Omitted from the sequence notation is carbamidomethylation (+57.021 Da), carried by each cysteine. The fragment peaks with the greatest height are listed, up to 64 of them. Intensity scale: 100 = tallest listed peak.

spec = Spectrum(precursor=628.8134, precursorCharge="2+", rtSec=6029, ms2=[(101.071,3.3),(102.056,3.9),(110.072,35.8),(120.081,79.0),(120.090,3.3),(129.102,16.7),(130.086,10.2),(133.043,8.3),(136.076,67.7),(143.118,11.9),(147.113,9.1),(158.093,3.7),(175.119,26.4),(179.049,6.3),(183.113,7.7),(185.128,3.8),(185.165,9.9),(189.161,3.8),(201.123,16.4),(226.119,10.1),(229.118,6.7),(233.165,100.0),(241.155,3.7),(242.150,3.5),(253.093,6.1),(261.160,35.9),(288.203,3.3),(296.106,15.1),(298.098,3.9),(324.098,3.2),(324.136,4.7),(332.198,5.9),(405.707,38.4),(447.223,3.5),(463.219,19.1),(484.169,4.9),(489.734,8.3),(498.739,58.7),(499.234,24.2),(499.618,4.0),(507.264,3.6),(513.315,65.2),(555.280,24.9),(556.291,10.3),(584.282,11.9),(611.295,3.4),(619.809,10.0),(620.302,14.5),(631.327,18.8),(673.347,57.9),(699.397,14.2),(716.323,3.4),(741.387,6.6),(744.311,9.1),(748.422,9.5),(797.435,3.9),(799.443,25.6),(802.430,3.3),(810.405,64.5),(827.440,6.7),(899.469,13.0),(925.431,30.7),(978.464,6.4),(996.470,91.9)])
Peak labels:
175.119: y1
288.203: y2
513.315: y4
673.347: y5
810.405: y6
405.707: y6 2+
925.431: y7
463.219: y7 2+
996.470: y8
498.739: y8 2+
555.280: y9 2+
261.160: b2
332.198: b3
447.223: b4
584.282: b5
744.311: b6
158.093: y1-NH3
978.464: y8-H2O
489.734: y8-H2O 2+
233.165: a2
556.291: a5
716.323: a6
619.809: prec-H2O 2+
620.302: prec-NH3 2+
185.128: int. IA
226.119: int. PQ
242.150: int. QL
253.093: int. DH
298.098: int. HC
499.234: int. CPQL
101.071: immonium Q
110.072: immonium H
120.081: immonium F
133.043: immonium C(cam)
Sequence: FIADHCPQLR [secure, 99%]
Theoretical neutral mass: 1255.6132 Da | Error: -0.7 ppm | Matched intensity: 73% | Cleavages seen: 8 of 9 | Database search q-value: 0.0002 | Order not shown by the fragments: P7-Q8

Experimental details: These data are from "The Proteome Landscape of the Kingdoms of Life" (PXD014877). Sample conditions: organism: Gallus gallus; fraction: high-pH fraction 7. enzyme=trypsin. Peptides were fragmented with HCD and the spectra were recorded on Q Exactive.